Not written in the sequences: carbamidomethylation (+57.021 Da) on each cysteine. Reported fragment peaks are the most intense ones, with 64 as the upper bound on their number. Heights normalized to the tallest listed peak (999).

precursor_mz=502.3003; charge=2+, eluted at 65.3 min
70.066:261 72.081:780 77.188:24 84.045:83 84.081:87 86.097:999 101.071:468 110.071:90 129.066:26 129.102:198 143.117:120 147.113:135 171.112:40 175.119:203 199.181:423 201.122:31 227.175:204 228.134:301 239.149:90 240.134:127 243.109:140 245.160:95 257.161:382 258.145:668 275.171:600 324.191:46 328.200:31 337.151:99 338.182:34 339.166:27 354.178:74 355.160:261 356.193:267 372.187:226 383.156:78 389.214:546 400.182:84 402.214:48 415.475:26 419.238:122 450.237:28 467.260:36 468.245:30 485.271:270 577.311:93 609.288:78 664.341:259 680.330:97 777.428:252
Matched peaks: 175.119 y1 +R, 419.238 y3 +PF, 577.311 y5 +GT, 664.341 y6 +S, 777.428 y7 +L, 389.214 y7²⁺, 227.175 b2 +LL, 402.214 y3-NH3, 199.181 a2, 240.134 LSG-H2O internal, 258.145 LSG internal, 70.066 imm P, 86.097 imm L/I
Candidate sequences:
1. LLLSGTPFR (0.99)
Modifications: none
Formula: C47H78N12O12
Calculated mass: 1002.5862 Da
Observed mass: 1002.586 Da
Order not fixed by the main ion series: G5-T6, P7-F8

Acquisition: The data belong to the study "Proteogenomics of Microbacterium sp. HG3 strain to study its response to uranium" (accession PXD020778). The sample under study is from Microbacterium sp. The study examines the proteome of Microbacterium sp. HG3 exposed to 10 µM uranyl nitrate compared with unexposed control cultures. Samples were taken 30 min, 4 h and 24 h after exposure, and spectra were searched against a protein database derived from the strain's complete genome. The proteins were cleaved with trypsin. Instrument of acquisition: Q Exactive HF.